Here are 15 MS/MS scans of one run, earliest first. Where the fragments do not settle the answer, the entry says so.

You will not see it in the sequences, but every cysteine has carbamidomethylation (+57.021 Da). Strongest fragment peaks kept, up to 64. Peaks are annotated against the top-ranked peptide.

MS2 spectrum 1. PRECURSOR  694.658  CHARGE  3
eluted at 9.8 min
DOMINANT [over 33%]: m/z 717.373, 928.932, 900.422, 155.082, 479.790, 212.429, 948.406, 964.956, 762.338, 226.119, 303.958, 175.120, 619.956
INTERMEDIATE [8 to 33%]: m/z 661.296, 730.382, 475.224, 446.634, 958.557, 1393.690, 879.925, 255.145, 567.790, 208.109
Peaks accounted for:
- y1, 175.120
- y4, 475.224
- y6, 661.296
- y7, 762.338
- y9, 948.406
- y17^2, 900.422
- y18^2, 928.932
- b2, 155.082
- b3, 226.119
- b12^2, 567.790
- b3-18, 208.109
Assignment: GPAGP(ox)QGPRGDKGETGEQGDR (prob. 0.20); else GPAGPQGP(ox)RGDKGETGEQGDR (prob. 0.20)

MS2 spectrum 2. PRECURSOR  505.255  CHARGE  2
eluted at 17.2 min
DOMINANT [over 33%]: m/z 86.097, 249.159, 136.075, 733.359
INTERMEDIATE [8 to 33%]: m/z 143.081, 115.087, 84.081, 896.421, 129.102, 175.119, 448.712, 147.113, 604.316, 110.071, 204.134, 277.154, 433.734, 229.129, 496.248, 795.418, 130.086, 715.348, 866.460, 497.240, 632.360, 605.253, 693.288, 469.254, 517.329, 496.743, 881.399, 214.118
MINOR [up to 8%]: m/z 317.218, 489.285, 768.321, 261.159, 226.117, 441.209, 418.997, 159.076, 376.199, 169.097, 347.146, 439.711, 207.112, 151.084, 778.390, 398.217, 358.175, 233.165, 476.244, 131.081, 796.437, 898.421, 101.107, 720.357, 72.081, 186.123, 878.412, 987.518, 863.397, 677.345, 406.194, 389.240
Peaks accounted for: none
Assignment: unknown

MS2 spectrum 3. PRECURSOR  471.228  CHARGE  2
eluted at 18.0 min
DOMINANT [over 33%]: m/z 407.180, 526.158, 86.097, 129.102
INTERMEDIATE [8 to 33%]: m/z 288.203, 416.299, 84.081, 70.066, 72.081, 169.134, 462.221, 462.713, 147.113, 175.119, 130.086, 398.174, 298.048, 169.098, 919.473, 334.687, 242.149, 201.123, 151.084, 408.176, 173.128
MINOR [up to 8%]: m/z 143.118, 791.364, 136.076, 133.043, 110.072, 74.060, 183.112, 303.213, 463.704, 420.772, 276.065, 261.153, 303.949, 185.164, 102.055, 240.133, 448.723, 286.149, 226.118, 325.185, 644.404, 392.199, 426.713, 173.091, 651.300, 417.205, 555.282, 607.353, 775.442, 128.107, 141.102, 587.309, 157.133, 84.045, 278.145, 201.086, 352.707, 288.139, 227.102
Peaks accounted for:
- y1, 147.113
- y2, 303.213
- y3, 416.299
- y5, 644.404
- b2, 298.048
- b4, 526.158
- b6^2, 398.174
- y1-18, 129.102
- y1-17, 130.086
- a1, 133.043
- p-18^2, 462.221
- p-17^2, 462.713
- immonium K-17, 84.081
- immonium L/I, 86.097
Assignment: CDIDIRK with a sodium ion in place of a proton (+21.982 Da); the site is not settled (prob. 0.90)

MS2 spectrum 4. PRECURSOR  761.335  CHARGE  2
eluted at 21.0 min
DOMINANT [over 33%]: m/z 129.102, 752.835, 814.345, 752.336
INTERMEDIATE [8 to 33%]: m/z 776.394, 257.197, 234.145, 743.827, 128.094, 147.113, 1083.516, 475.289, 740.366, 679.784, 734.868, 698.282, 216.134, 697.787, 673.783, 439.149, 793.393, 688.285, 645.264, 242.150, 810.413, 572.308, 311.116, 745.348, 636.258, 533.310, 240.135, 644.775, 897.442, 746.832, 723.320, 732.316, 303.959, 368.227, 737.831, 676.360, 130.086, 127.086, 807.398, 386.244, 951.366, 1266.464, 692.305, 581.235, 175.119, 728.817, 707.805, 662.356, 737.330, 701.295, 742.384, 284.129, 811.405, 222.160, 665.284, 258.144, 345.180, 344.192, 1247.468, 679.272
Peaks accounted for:
- y1, 147.113
- y2, 234.145
- y4, 475.289
- y6, 676.360
- y7, 807.398
- y9, 1083.516
- b2, 257.197
- b3, 439.149
- b10^2, 644.775
- b11^2, 688.285
- y1-18, 129.102
- y1-17, 130.086
- y2-18, 216.134
- y3-18, 344.192
- y3-17, 345.180
- y5-17, 572.308
- y10-18, 1247.468
- b10-17^2, 636.258
- b11-18^2, 679.272
- p-18^2, 752.336
- p-18^2 13C, 752.835
Assignment: KKEFEMSNLQSK + an iron(III) ion in place of three protons (+52.911 Da) (site open) (prob. 0.90)

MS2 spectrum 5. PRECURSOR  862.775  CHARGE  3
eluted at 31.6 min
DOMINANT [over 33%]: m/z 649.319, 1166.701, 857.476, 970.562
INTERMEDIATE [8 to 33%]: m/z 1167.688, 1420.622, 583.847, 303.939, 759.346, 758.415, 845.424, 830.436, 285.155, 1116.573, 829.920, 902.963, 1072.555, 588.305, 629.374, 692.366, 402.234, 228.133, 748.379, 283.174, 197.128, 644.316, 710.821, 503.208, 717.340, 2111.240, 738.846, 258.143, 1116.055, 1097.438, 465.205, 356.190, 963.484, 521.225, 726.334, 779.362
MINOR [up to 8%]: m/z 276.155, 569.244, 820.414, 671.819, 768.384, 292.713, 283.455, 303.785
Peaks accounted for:
- y4, 402.234
- y6, 629.374
- y7, 758.415
- y8, 857.476
- y9, 970.562
- y11, 1166.701
- y11^2, 583.847
- y17^2, 902.963
- y21^2, 1072.555
- y22^2, 1116.055
- b3, 285.155
- b4, 356.190
- b15, 1420.622
- b15^2, 710.821
- b16^2, 759.346
- y16-18^2, 845.424
- int(PV), 197.128
- int(PGK), 283.174
Assignment: AVNASGPGKPSDTSEPVLVEARPGTK and a sodium ion in place of a proton (+21.982 Da), position not fixed by the fragments (prob. 0.40)

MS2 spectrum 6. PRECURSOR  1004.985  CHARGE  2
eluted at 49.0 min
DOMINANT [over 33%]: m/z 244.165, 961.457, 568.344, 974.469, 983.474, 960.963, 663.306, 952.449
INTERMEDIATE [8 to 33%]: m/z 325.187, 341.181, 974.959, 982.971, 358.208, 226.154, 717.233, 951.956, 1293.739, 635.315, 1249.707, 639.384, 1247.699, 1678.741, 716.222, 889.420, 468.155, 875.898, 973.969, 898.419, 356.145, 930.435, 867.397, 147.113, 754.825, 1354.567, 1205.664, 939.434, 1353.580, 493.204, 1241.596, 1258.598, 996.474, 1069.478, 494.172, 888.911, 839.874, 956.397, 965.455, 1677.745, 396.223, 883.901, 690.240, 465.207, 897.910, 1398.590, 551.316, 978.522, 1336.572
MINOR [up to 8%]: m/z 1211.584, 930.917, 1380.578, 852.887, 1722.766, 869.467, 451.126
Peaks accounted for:
- y1, 147.113
- y2, 244.165
- y3, 358.208
- y5, 568.344
- y6, 639.384
- y8, 869.467
- y12, 1293.739
- b6, 716.222
- y2-18, 226.154
- y3-17, 341.181
- y5-17, 551.316
- p-17^2, 996.474
- int(PLN), 325.187
- int(APLN), 396.223
- int(EHPT), 465.207
Assignment: VAPEEHPTLLTEAPLNPK, carrying an iron(III) ion in place of three protons (+52.911 Da) at an undetermined site (prob. 0.40)

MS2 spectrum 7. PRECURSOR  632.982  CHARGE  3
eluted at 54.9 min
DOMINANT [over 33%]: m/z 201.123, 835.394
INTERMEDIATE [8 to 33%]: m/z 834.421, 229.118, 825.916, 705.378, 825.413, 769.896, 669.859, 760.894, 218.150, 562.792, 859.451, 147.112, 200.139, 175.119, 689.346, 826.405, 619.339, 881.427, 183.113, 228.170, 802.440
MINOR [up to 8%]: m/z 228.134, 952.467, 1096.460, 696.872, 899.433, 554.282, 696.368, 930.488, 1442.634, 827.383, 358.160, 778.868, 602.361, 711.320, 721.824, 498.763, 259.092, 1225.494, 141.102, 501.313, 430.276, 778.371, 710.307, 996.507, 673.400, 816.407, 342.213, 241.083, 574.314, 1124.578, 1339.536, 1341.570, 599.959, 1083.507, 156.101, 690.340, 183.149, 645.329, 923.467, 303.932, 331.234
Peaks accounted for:
- y1, 147.112
- y2, 218.150
- y3, 331.234
- y5, 574.314
- y6, 689.346
- y8, 859.451
- y9, 930.488
- y13, 1442.634
- y13^2, 721.824
- y14^2, 778.371
- y15^2, 835.394
- y16^2, 899.433
- y16^3, 599.959
- b2, 228.170
- b3, 342.213
- y2-18, 200.139
- y2-17, 201.123
- int(LDE), 358.160
- y14^2 13C, 778.868
Assignment: VKNLTEEMAGLDENIAK with a sodium ion in place of a proton (+21.982 Da) (unlocalised) (prob. 0.90)

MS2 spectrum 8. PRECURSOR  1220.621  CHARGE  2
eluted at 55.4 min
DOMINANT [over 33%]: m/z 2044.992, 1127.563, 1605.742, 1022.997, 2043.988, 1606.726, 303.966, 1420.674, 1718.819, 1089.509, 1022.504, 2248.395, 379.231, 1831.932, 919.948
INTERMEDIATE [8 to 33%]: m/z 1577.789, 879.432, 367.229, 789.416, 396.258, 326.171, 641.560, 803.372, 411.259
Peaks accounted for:
- y7, 789.416
- y10, 1089.509
- y14, 1605.742
- y14^2, 803.372
- y15, 1718.819
- y16, 1831.932
- y18, 2043.988
- y18^2, 1022.504
- y20^2, 1127.563
- b4, 396.258
- b4-17, 379.231
- int(IPD), 326.171
- y18^2 13C, 1022.997
- y18 13C, 2044.992
Assignment: GKPIPDIIWSKDGNELEETAAR as its M+1 isotope (prob. 0.65)

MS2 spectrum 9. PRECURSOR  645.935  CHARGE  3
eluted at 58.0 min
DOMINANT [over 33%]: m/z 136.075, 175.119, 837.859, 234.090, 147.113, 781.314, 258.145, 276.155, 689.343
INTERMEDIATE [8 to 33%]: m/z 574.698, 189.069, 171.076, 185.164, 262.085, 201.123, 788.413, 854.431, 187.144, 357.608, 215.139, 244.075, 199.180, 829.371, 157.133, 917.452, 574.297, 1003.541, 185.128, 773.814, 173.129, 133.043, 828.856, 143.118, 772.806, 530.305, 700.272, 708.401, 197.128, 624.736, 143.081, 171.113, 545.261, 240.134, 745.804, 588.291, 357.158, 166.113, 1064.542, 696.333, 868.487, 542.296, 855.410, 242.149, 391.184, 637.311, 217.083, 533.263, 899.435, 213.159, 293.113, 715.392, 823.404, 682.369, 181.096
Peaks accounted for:
- y1, 147.113
- y2, 276.155
- y3, 391.184
- y6, 689.343
- y7, 788.413
- y8, 917.452
- y13^2, 745.804
- y14^2, 781.314
- y15^2, 837.859
- b2, 262.085
- y2-18, 258.145
- y8-18, 899.435
- y14-17^2, 772.806
- y15-18^2, 828.856
- b2-18, 244.075
- b3-18, 357.158
- a1, 133.043
- a2, 234.090
- int(AA), 143.081
- int(VA-28), 143.118
- int(LA-28), 157.133
- int(VA), 171.113
- int(LA), 185.128
- int(TL-28), 187.144
- int(TL-18), 197.128
- int(TL), 215.139
- int(YE), 293.113
- immonium Y, 136.075
Assignment: CTLADDAAYEVAVQDEK + a calcium ion in place of two protons (+37.947 Da) (site open) (prob. 0.90)

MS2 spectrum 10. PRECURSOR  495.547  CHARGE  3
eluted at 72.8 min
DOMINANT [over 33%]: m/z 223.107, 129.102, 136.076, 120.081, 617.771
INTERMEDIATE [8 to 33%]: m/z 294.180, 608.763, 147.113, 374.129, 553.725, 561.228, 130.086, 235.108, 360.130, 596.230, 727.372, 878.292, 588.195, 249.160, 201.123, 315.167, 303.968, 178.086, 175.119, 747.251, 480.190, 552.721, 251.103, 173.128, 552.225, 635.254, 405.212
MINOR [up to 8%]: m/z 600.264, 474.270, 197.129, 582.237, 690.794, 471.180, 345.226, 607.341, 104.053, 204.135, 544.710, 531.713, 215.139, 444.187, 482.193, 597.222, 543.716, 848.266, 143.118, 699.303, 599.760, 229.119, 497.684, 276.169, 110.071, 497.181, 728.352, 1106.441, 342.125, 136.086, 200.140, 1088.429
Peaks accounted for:
- y1, 147.113
- y2, 294.180
- y5, 607.341
- y9^2, 561.228
- y10^2, 617.771
- y11^2, 699.303
- b2, 251.103
- b6, 747.251
- b7, 878.292
- y1-18, 129.102
- y1-17, 130.086
- y2-18, 276.169
- y3-18, 405.212
- y9-18^2, 552.225
- y9-17^2, 552.721
- y10-18^2, 608.763
- y11-17^2, 690.794
- a2, 223.107
- int(LS-28), 173.128
- int(LS), 201.123
- immonium M, 104.053
- immonium F, 120.081
- immonium Y, 136.076
Assignment: SYLSEEMIAEFK + a calcium ion in place of two protons (+37.947 Da) (site open) (prob. 0.90)

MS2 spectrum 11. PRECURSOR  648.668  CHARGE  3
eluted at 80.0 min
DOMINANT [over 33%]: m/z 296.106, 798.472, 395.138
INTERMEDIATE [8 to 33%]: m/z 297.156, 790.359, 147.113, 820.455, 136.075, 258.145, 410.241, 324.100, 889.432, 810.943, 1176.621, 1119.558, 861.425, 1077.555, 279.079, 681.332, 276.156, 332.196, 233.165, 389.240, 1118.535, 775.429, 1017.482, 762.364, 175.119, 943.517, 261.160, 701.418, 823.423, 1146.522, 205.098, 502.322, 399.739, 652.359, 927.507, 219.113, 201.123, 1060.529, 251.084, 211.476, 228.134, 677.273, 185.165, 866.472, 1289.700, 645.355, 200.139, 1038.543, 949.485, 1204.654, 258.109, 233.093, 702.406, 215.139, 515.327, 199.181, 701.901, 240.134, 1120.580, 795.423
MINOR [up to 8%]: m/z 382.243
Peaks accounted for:
- y1, 147.113
- y2, 276.156
- y3, 389.240
- y4, 502.322
- y6, 701.418
- y7, 798.472
- y7^2, 399.739
- y8, 949.485
- y9, 1077.555
- y10, 1176.621
- y11, 1289.700
- y11^2, 645.355
- y12^2, 701.901
- y13^2, 775.429
- y14^2, 810.943
- b2, 324.100
- b3, 395.138
- b9, 1146.522
- y2-18, 258.145
- y9-17, 1060.529
- a2, 296.106
- a9, 1118.535
- int(VQ-28), 200.139
- int(AF), 219.113
- int(VQ), 228.134
- int(FL-28), 233.165
- int(FL), 261.160
- int(PAQ), 297.156
- int(AFL), 332.196
- int(PAQI), 410.241
- immonium Y, 136.075
- y12^2 13C, 702.406
Assignment: CYAFLLVQEPAQIIEK and a sodium ion in place of a proton (+21.982 Da), position not fixed by the fragments (prob. 0.90)

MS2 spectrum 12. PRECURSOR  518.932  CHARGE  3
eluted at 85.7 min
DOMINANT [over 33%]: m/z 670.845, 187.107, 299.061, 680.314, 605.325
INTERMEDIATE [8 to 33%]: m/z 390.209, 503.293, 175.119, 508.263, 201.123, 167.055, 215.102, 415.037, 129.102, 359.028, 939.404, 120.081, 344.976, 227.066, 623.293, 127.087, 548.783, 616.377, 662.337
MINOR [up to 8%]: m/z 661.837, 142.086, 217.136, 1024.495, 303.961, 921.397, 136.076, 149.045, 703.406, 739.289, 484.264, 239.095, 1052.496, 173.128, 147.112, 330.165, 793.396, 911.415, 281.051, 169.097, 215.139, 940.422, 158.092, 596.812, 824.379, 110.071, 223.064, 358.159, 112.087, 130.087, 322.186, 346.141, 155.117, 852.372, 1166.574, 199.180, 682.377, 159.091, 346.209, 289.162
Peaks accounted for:
- y1, 175.119
- y2, 289.162
- y3, 390.209
- y4, 503.293
- y5, 616.377
- y6, 703.406
- y8^2, 484.264
- y9^2, 548.783
- y10^2, 605.325
- y11^2, 670.845
- b2, 215.102
- b3, 346.141
- b6, 739.289
- b7, 852.372
- b8, 939.404
- b9, 1052.496
- y1-17, 158.092
- y10-17^2, 596.812
- y11-18^2, 661.837
- y11-17^2, 662.337
- b8-18, 921.397
- a2, 187.107
- a7, 824.379
- a8, 911.415
- a9, 1024.495
- int(LS-28), 173.128
- int(LS), 201.123
- int(LT), 215.139
- immonium R-17, 112.087
Assignment: DVMLEELSLLTNR and a sodium ion in place of a proton (+21.982 Da), position not fixed by the fragments (prob. 0.90)

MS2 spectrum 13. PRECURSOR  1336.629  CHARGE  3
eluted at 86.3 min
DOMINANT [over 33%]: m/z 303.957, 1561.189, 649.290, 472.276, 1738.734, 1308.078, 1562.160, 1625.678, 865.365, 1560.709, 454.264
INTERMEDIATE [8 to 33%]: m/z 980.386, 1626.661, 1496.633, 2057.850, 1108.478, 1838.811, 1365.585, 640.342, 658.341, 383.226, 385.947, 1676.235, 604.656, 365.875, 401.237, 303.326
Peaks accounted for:
- y4, 649.290
- y6, 865.365
- y7, 980.386
- y8, 1108.478
- y10, 1365.585
- y11, 1496.633
- y12, 1625.678
- y13, 1738.734
- y26^2, 1560.709
- b4, 401.237
- b5, 472.276
- b4-18, 383.226
- b5-18, 454.264
- b6-18, 640.342
Assignment: SISLAWTKPMYDGGTDIIGYVLEMQEKDTDQWCR as its M+1 isotope (prob. 0.90)
Molecular formula: C176H268N44O57S3 | Matched intensity: 51%

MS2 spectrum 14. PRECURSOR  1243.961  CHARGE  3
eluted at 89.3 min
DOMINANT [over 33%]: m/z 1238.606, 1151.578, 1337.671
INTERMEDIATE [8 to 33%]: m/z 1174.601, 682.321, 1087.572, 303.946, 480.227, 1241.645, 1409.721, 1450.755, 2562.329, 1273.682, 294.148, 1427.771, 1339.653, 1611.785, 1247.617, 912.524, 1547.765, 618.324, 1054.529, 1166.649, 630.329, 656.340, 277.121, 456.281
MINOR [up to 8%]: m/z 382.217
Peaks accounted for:
- y2, 294.148
- y3, 480.227
- y5, 682.321
- y9, 1054.529
- y10, 1151.578
- y11, 1238.606
- y12, 1337.671
- y13, 1450.755
- b8, 912.524
- b11, 1241.645
- b13, 1427.771
- y2-17, 277.121
- y5-64, 618.324
- y10-64, 1087.572
- y11-64, 1174.601
- y12-64, 1273.682
- b12-17^2, 656.340
- int(KDIV), 456.281
Assignment: EIKDIVLTEAESVGSSAIFECLVSPSTAITTWM(ox)K as its M+1 isotope (prob. 0.85)
Molecular formula: C164H266N38O56S2 | Matched intensity: 80%

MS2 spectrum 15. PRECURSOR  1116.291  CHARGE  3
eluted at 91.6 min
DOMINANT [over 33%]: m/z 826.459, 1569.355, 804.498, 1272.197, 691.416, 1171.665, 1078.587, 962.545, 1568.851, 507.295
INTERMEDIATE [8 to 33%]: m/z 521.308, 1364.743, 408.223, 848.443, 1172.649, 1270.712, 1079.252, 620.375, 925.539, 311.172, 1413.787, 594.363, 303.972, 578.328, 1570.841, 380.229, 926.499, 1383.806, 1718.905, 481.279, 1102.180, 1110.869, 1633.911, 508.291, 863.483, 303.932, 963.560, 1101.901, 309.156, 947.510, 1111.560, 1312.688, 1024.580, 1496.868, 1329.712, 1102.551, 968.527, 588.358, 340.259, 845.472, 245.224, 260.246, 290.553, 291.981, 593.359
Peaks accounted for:
- y7, 826.459
- y8, 925.539
- y9, 1024.580
- y10, 1171.665
- y11, 1270.712
- y12, 1383.806
- y14, 1633.911
- y24^2, 1272.197
- y30^2, 1568.851
- b5, 521.308
- b6, 620.375
- b7, 691.416
- b8, 804.498
- b14, 1413.787
- int(PPN), 309.156
- int(PNV), 311.172
- int(PPNV), 408.223
- int(PNVVA), 481.279
- int(PPNVV), 507.295
- int(PPNVVA), 578.328
- int(PNVVAI), 594.363
- y30^2 13C, 1569.355
Assignment: LPPNVVAIPDVVQAATGADILVFVVPHQFIGK plus a sodium ion in place of a proton (+21.982 Da), site not determined (prob. 0.40)

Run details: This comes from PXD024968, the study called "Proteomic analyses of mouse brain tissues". Source organism: Mus musculus. Tissue proteins run briefly into an SDS-PAGE gel, single band excised, trypsin digested; label-free shotgun LC-MS/MS on a Q Exactive HF; Mascot search against mouse SwissProt. Proteins were subjected to digestion with trypsin. Instrument used: Q Exactive HF. Fragmentation used: HCD.